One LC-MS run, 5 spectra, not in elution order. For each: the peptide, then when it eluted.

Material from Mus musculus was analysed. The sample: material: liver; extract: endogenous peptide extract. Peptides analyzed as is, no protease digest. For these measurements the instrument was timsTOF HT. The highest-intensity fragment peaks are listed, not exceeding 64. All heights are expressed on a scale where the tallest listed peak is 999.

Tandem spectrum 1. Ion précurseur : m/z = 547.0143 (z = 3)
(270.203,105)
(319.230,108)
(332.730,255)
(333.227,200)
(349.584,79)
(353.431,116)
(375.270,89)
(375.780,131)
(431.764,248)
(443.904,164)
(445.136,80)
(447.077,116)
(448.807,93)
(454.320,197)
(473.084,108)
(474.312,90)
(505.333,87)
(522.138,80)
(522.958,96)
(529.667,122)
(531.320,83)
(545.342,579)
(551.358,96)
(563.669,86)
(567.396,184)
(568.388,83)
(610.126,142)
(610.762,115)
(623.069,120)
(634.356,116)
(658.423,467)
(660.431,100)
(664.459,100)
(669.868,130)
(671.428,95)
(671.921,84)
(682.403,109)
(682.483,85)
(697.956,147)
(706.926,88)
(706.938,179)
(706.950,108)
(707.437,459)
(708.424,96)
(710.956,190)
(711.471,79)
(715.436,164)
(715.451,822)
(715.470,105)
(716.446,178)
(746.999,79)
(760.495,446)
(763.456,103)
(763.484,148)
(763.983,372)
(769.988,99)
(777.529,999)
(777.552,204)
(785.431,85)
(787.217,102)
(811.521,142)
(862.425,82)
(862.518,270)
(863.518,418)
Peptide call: LLARLPLFGLGRLVT, probability 90%
Peak assignments:
(270.203,105) [?]
(319.230,108) [?]
(332.730,255) [b6++]
(333.227,200) [?]
(349.584,79) [?]
(353.431,116) [?]
(375.270,89) [?]
(375.780,131) [?]
(431.764,248) [y8++]
(443.904,164) [?]
(445.136,80) [?]
(447.077,116) [?]
(448.807,93) [?]
(454.320,197) [b4]
(473.084,108) [?]
(474.312,90) [?]
(505.333,87) [?]
(522.138,80) [?]
(522.958,96) [?]
(529.667,122) [?]
(531.320,83) [?]
(545.342,579) [y5]
(551.358,96) [?]
(563.669,86) [?]
(567.396,184) [b5]
(568.388,83) [?]
(610.126,142) [?]
(610.762,115) [?]
(623.069,120) [?]
(634.356,116) [?]
(658.423,467) [y6]
(660.431,100) [?]
(664.459,100) [b6]
(669.868,130) [?]
(671.428,95) [y12++]
(671.921,84) [?]
(682.403,109) [?]
(682.483,85) [?]
(697.956,147) [?]
(706.926,88) [?]
(706.938,179) [y13++]
(706.950,108) [?]
(707.437,459) [?]
(708.424,96) [?]
(710.956,190) [b13++]
(711.471,79) [?]
(715.436,164) [?]
(715.451,822) [y7]
(715.470,105) [?]
(716.446,178) [?]
(746.999,79) [?]
(760.495,446) [b14++]
(763.456,103) [?]
(763.484,148) [y14++]
(763.983,372) [?]
(769.988,99) [?]
(777.529,999) [b7]
(777.552,204) [?]
(785.431,85) [?]
(787.217,102) [?]
(811.521,142) [?]
(862.425,82) [?]
(862.518,270) [y8]
(863.518,418) [?]
Elution time: 50.8 minutes

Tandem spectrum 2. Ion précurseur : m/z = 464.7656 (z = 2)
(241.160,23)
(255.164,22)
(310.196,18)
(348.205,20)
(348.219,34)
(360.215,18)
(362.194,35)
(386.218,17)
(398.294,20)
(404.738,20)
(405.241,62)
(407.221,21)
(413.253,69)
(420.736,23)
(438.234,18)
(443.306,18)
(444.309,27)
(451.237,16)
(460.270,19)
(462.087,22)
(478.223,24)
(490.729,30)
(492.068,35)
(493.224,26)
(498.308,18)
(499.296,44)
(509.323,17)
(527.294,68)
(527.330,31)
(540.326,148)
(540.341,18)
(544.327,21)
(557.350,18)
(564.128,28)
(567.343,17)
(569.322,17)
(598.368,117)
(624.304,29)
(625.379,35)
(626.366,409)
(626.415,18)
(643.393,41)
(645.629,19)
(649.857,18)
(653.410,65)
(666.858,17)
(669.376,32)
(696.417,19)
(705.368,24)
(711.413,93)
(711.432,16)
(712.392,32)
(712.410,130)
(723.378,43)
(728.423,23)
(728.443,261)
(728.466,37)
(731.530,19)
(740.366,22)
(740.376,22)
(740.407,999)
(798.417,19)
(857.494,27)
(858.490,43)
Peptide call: AEGRLVNLG, probability 99%
Peak assignments:
(241.160,23) [?]
(255.164,22) [?]
(310.196,18) [?]
(348.205,20) [?]
(348.219,34) [?]
(360.215,18) [?]
(362.194,35) [b7-NH3++]
(386.218,17) [?]
(398.294,20) [?]
(404.738,20) [?]
(405.241,62) [?]
(407.221,21) [?]
(413.253,69) [?]
(420.736,23) [y8-NH3++]
(438.234,18) [?]
(443.306,18) [?]
(444.309,27) [?]
(451.237,16) [?]
(460.270,19) [?]
(462.087,22) [?]
(478.223,24) [?]
(490.729,30) [?]
(492.068,35) [?]
(493.224,26) [?]
(498.308,18) [?]
(499.296,44) [a5]
(509.323,17) [?]
(527.294,68) [b5]
(527.330,31) [?]
(540.326,148) [?]
(540.341,18) [?]
(544.327,21) [?]
(557.350,18) [?]
(564.128,28) [?]
(567.343,17) [?]
(569.322,17) [?]
(598.368,117) [a6]
(624.304,29) [?]
(625.379,35) [?]
(626.366,409) [b6]
(626.415,18) [?]
(643.393,41) [?]
(645.629,19) [?]
(649.857,18) [?]
(653.410,65) [?]
(666.858,17) [?]
(669.376,32) [?]
(696.417,19) [?]
(705.368,24) [?]
(711.413,93) [y7-NH3]
(711.432,16) [?]
(712.392,32) [?]
(712.410,130) [a7]
(723.378,43) [b7-NH3]
(728.423,23) [?]
(728.443,261) [y7]
(728.466,37) [?]
(731.530,19) [?]
(740.366,22) [?]
(740.376,22) [?]
(740.407,999) [b7]
(798.417,19) [?]
(857.494,27) [y8]
(858.490,43) [?]
Elution time: 18.6 minutes

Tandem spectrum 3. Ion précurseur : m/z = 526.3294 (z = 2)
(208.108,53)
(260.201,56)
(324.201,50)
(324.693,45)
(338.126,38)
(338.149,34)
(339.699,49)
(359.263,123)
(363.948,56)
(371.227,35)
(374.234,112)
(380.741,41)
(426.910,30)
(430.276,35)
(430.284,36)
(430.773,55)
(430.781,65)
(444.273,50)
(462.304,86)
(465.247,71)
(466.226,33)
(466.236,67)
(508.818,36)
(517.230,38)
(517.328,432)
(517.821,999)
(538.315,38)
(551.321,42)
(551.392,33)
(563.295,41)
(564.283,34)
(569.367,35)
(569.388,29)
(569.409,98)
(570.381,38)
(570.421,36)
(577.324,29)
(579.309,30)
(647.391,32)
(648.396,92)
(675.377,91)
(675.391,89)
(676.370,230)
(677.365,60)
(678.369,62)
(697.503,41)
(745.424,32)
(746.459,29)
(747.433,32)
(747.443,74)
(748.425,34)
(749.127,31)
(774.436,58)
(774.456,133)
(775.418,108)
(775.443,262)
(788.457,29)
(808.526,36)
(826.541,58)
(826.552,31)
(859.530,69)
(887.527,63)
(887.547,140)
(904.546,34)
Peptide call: QPEKPIVLK, probability 99%
Peak assignments:
(208.108,53) [b2-H2O]
(260.201,56) [y2]
(324.201,50) [?]
(324.693,45) [?]
(338.126,38) [?]
(338.149,34) [?]
(339.699,49) [?]
(359.263,123) [y3]
(363.948,56) [?]
(371.227,35) [?]
(374.234,112) [?]
(380.741,41) [?]
(426.910,30) [?]
(430.276,35) [?]
(430.284,36) [?]
(430.773,55) [?]
(430.781,65) [?]
(444.273,50) [b8-H2O++]
(462.304,86) [y8++]
(465.247,71) [b4-H2O]
(466.226,33) [b4-NH3]
(466.236,67) [?]
(508.818,36) [?]
(517.230,38) [?]
(517.328,432) [p-H2O++]
(517.821,999) [p-NH3++]
(538.315,38) [?]
(551.321,42) [?]
(551.392,33) [?]
(563.295,41) [b5-NH3]
(564.283,34) [?]
(569.367,35) [?]
(569.388,29) [?]
(569.409,98) [y5]
(570.381,38) [?]
(570.421,36) [?]
(577.324,29) [?]
(579.309,30) [?]
(647.391,32) [?]
(648.396,92) [?]
(675.377,91) [b6-H2O]
(675.391,89) [?]
(676.370,230) [b6-NH3]
(677.365,60) [?]
(678.369,62) [?]
(697.503,41) [y6]
(745.424,32) [?]
(746.459,29) [?]
(747.433,32) [?]
(747.443,74) [?]
(748.425,34) [?]
(749.127,31) [?]
(774.436,58) [?]
(774.456,133) [b7-H2O]
(775.418,108) [?]
(775.443,262) [b7-NH3]
(788.457,29) [?]
(808.526,36) [y7-H2O]
(826.541,58) [y7]
(826.552,31) [?]
(859.530,69) [?]
(887.527,63) [b8-H2O]
(887.547,140) [?]
(904.546,34) [?]
Elution time: 12.4 minutes

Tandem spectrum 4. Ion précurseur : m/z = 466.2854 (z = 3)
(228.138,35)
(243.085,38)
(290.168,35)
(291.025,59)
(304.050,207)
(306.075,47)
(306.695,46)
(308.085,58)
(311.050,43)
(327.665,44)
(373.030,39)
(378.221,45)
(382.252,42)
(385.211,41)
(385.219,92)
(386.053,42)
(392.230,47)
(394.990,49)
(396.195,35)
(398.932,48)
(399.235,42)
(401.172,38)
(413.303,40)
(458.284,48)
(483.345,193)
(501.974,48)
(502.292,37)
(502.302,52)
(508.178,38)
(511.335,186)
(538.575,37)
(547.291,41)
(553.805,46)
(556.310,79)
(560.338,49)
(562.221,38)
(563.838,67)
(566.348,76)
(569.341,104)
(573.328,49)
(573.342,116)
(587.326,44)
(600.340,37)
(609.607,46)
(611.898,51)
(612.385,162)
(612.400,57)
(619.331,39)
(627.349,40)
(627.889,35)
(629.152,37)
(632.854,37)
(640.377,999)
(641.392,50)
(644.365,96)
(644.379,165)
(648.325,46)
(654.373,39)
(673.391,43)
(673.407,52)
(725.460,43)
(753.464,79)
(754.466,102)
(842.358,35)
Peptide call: AARLVEIAAKNLQ, probability 99%
Peak assignments:
(228.138,35) [?]
(243.085,38) [?]
(290.168,35) [?]
(291.025,59) [?]
(304.050,207) [?]
(306.075,47) [?]
(306.695,46) [?]
(308.085,58) [?]
(311.050,43) [?]
(327.665,44) [?]
(373.030,39) [?]
(378.221,45) [?]
(382.252,42) [?]
(385.211,41) [internal EIAA]
(385.219,92) [internal AAKN]
(386.053,42) [?]
(392.230,47) [?]
(394.990,49) [?]
(396.195,35) [?]
(398.932,48) [?]
(399.235,42) [?]
(401.172,38) [?]
(413.303,40) [?]
(458.284,48) [?]
(483.345,193) [a5]
(501.974,48) [?]
(502.292,37) [?]
(502.302,52) [y4]
(508.178,38) [?]
(511.335,186) [b5]
(538.575,37) [?]
(547.291,41) [?]
(553.805,46) [?]
(556.310,79) [y5-NH3]
(560.338,49) [b11-H2O++]
(562.221,38) [?]
(563.838,67) [?]
(566.348,76) [?]
(569.341,104) [b11++]
(573.328,49) [?]
(573.342,116) [y5]
(587.326,44) [?]
(600.340,37) [?]
(609.607,46) [?]
(611.898,51) [?]
(612.385,162) [a6]
(612.400,57) [?]
(619.331,39) [?]
(627.349,40) [y6-NH3]
(627.889,35) [y11++]
(629.152,37) [?]
(632.854,37) [?]
(640.377,999) [b6]
(641.392,50) [?]
(644.365,96) [?]
(644.379,165) [y6]
(648.325,46) [?]
(654.373,39) [?]
(673.391,43) [?]
(673.407,52) [?]
(725.460,43) [?]
(753.464,79) [b7]
(754.466,102) [?]
(842.358,35) [?]
Elution time: 24.1 minutes

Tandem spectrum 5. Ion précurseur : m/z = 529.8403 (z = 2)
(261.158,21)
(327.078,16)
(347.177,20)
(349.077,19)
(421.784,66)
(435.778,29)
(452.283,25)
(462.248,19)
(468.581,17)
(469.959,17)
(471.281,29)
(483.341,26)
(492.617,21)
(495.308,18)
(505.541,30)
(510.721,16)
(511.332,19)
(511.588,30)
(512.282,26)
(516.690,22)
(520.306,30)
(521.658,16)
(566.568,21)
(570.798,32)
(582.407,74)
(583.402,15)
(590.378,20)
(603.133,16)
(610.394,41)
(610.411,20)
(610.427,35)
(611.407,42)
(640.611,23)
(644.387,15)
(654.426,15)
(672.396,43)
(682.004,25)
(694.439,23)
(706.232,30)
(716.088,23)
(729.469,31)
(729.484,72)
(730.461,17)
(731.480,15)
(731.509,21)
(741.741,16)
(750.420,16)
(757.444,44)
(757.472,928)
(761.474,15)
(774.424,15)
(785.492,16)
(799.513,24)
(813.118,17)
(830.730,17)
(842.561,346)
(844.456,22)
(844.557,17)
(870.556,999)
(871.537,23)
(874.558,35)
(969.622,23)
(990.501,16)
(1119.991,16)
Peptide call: ALLRGVFIVA, probability 99%
Peak assignments:
(261.158,21) [internal FI]
(327.078,16) [?]
(347.177,20) [?]
(349.077,19) [?]
(421.784,66) [?]
(435.778,29) [b8++]
(452.283,25) [?]
(462.248,19) [?]
(468.581,17) [?]
(469.959,17) [?]
(471.281,29) [?]
(483.341,26) [a5]
(492.617,21) [?]
(495.308,18) [?]
(505.541,30) [?]
(510.721,16) [?]
(511.332,19) [b5]
(511.588,30) [?]
(512.282,26) [?]
(516.690,22) [?]
(520.306,30) [?]
(521.658,16) [?]
(566.568,21) [?]
(570.798,32) [?]
(582.407,74) [a6]
(583.402,15) [?]
(590.378,20) [?]
(603.133,16) [?]
(610.394,41) [?]
(610.411,20) [b6]
(610.427,35) [?]
(611.407,42) [?]
(640.611,23) [?]
(644.387,15) [?]
(654.426,15) [?]
(672.396,43) [?]
(682.004,25) [?]
(694.439,23) [?]
(706.232,30) [?]
(716.088,23) [?]
(729.469,31) [?]
(729.484,72) [?]
(730.461,17) [?]
(731.480,15) [?]
(731.509,21) [?]
(741.741,16) [?]
(750.420,16) [?]
(757.444,44) [?]
(757.472,928) [b7]
(761.474,15) [y7]
(774.424,15) [?]
(785.492,16) [?]
(799.513,24) [?]
(813.118,17) [?]
(830.730,17) [?]
(842.561,346) [a8]
(844.456,22) [?]
(844.557,17) [?]
(870.556,999) [b8]
(871.537,23) [?]
(874.558,35) [y8]
(969.622,23) [b9]
(990.501,16) [?]
(1119.991,16) [?]
Elution time: 42.1 minutes